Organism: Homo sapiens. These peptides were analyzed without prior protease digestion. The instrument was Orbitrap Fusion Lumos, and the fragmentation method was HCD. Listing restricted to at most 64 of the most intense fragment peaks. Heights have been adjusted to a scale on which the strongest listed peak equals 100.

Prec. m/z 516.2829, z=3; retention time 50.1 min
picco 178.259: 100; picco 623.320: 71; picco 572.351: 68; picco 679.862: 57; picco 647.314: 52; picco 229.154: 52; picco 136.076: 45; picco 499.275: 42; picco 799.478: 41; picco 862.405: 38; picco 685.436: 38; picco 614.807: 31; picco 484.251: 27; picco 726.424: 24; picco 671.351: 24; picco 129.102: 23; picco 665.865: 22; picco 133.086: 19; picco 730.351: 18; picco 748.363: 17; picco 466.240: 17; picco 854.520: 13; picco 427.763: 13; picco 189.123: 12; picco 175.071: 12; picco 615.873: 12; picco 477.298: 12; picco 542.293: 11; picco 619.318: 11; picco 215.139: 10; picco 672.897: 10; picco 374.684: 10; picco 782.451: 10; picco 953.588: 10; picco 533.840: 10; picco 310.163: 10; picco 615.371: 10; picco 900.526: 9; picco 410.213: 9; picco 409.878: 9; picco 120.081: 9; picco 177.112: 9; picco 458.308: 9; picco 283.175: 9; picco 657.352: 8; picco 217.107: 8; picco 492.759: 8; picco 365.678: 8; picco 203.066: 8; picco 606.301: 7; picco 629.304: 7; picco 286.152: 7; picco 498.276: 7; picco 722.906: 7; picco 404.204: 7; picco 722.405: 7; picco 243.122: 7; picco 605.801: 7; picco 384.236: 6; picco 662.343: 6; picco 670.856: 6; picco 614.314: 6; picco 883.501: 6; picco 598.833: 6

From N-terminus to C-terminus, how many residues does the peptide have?
It contains 13 residues.

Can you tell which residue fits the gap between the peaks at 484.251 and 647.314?
The residue mass of tyrosine (Y) is 163.063, which matches the gap of 163.063.

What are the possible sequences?
* ERPTYTNLNRLIG - 99%

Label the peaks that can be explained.
136.076 (immonium Y) | 189.123 (y2) | 286.152 (b2) | 365.678 (b6-18^2) | 374.684 (b6^2) | 384.236 (int. LNR) | 458.308 (y4) | 466.240 (b4-18) | 484.251 (b4) | 498.276 (int. NLNR) | 572.351 (y5) | 614.314 (b10-18^2) | 614.807 (b10-17^2) | 619.318 (a5) | 623.320 (b10^2) | 629.304 (b5-18) | 647.314 (b5) | 670.856 (b11-18^2) | 671.351 (b11-17^2) | 679.862 (b11^2) | 685.436 (y6) | 730.351 (b6-18) | 748.363 (b6) | 782.451 (y7-17) | 799.478 (y7) | 862.405 (b7) | 883.501 (y8-17) | 900.526 (y8)